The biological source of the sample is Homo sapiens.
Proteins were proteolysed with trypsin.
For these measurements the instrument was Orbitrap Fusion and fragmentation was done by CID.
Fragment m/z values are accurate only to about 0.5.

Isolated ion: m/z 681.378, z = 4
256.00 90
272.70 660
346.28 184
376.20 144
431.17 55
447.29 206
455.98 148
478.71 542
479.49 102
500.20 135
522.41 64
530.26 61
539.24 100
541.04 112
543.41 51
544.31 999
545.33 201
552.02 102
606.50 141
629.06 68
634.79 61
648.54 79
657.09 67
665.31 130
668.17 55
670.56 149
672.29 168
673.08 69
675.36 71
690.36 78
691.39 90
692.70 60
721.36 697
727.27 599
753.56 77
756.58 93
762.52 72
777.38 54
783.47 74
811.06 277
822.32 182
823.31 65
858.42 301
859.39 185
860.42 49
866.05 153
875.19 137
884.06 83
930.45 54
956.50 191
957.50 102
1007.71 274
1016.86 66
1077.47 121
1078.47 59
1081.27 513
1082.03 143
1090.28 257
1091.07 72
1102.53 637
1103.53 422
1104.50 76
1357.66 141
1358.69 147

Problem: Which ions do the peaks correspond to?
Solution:
ion	m/z
y1	376.20
y2	447.29
y3	544.31
y3++	272.70
y4	691.39
y7	956.50
y8++	522.41
y10++	606.50
y11++	634.79
y15++	811.06
b6	690.36
b8	858.42
b10	1102.53
b10++	552.02
b12++	629.06
b13	1357.66
b15++	756.58
b18++	884.06
b22++	1090.28
b6-H2O	672.29
b21-H2O++	1007.71
b22-H2O++	1081.27
y7++ or b9++	478.71
y3 iso1	545.33
y7 iso1	957.50
b10 iso1	1103.53
b13 iso1	1358.69

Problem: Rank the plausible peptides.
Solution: {"[Acetyl]-AQVLHVPAPFPGTPGPASPPAFPAK[TMT6plex]": "confident, 99%"}

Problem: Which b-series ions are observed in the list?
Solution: b6, b8, b10, b12, b13, b15, b18 and b22.

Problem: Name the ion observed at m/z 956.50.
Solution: The ion at m/z 956.50 is y7, corresponding to the last 7 residues (PPAFPAK), charge 1+.

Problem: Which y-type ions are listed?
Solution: y1, y2, y3, y4, y7, y8, y10, y11 and y15.